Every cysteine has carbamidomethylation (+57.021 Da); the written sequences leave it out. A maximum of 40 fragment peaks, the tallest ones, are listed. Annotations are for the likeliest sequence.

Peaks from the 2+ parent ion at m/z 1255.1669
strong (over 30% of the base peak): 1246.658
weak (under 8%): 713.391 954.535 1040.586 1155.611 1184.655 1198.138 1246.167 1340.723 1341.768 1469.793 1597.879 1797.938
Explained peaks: y7 (713.391), y9 (954.535), b10 (1040.586), y22^2+ (1155.611), y11 (1184.655), parent-18^2+ (1246.167), parent-17^2+ (1246.658), y13 (1340.723), y14 (1469.793), y15 (1597.879), y17 (1797.938)
Call: AKDVLNAAEKEGVMVLQAGPDVVR, 90%
Explained intensity: 97%
Bonds covered: 8 of 23
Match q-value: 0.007
Source protein: Acetylornithine aminotransferase (argD, P59319)
Residues: 354-377
Residues the ladder does not order: A1-K2, D3-A7, A8-E9, G12-V13, M14-V15, L16-Q17, A18-R24

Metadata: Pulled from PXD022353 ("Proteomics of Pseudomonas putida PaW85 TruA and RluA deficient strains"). The specimen is from Pseudomonas putida KT2440. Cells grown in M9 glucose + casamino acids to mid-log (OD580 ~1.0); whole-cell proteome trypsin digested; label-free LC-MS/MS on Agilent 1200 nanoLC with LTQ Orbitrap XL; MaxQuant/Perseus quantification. Conditions of this sample: strain: PaW85 (KT2440 isogenic); material: whole cells; genotype: truA deletion; medium: M9 glucose + casamino acids; time: mid-log phase. Peptides were generated by digestion with trypsin. The spectra were recorded on LTQ Orbitrap XL.